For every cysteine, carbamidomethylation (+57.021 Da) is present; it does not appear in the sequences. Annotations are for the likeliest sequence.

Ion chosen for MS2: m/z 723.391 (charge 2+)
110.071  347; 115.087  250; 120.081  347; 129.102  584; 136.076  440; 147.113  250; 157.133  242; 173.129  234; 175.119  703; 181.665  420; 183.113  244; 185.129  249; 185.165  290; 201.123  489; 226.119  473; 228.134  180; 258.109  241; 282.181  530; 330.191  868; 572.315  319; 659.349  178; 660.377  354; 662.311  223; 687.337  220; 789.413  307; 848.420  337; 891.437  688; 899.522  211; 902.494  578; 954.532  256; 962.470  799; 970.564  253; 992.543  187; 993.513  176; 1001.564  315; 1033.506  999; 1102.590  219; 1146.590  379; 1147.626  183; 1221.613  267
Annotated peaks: y1 +R at 175.119, y6 at 572.315, y7 +D at 687.337, y9 +GF at 891.437, y10 +A at 962.470, y11 +A at 1033.506, y12 +I at 1146.590, b2 +VT at 201.123, b2-H2O at 183.113, b3-H2O at 282.181, a2 at 173.129, int. IA-CO at 157.133, int. IA at 185.129, imm. F at 120.081
Assignment: VTVIAAGFDVSGPGR
Confidence: very high, 99%
Molecular formula: C64H104N18O20; Explained intensity: 43%; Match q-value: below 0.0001; Protein match: Cell division protein FtsZ (ftsZ, P9WN95); Residues: 305-319; Organism: Mycobacterium tuberculosis; Precursor neutral mass: 1444.767 Da; Stretches of unproven order: V1-T2, G7-F8, V10-G14

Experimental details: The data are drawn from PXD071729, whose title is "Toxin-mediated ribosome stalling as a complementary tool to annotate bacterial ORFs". Organism of origin: Mycobacterium tuberculosis H37Rv. Protease for the digest: trypsin. The data come from Orbitrap Eclipse.